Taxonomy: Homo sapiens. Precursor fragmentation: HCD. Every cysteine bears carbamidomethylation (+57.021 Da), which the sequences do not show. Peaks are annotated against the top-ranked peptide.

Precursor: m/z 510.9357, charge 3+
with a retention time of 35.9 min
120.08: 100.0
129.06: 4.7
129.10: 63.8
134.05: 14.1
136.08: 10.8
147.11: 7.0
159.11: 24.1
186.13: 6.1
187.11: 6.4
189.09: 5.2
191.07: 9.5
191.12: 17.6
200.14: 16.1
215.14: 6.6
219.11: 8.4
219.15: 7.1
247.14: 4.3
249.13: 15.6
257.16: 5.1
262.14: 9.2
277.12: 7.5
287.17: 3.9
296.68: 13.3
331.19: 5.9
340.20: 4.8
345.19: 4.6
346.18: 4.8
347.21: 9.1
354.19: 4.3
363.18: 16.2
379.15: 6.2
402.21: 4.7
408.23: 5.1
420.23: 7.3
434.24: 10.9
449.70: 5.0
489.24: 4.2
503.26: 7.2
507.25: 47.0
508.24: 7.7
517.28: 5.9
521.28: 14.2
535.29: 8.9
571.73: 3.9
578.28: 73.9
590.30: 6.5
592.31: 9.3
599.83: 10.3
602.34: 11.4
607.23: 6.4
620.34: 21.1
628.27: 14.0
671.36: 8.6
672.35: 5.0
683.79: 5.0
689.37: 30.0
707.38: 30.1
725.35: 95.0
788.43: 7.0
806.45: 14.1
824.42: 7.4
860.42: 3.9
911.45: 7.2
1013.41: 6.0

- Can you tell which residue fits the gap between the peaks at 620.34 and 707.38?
  Difference 87.04, in line with serine (S) (residue mass 87.03).

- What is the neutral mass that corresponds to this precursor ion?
  The calculation (m/z − 1.00728) × 3 returns 1529.785 Da.

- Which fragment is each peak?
  imm. F (120.08), y1 (134.05), imm. Y (136.08), VS-CO internal (159.11), GK internal (186.13), VS internal (187.11), ST internal (189.09), y2 (191.07), FA-CO internal (191.12), AK internal (200.14), FA internal (219.11), VF-CO internal (219.15), VF internal (247.14), b3 (257.16), AKS internal (287.17), b7-H2O²⁺ (345.19), FAK internal (347.21), b7²⁺ (354.19), y7²⁺ (363.18), y4 (379.15), b4-H2O (402.21), b4 (420.23), FAKS internal (434.24), y5-H2O (489.24), b5-H2O (503.26), y5 (507.25), b5 (521.28), y6 (578.28), b6-H2O (602.34), b6 (620.34), b7-H2O (689.37), b7 (707.38), y7 (725.35), b8-H2O (788.43), b8 (806.45), y8 (824.42), y9 (911.45)

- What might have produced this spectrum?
  - AGKYTVSVFAKSTGD: 0.99

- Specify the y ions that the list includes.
  y1, y2, y4, y5, y6, y7, y8 and y9.

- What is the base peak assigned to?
  The peak at m/z 120.08 comes from imm. F, that is, the immonium ion of phenylalanine.

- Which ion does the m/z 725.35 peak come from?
  m/z 725.35 is due to y7, that is, the last 7 residues (FAKSTGD), charge 1+.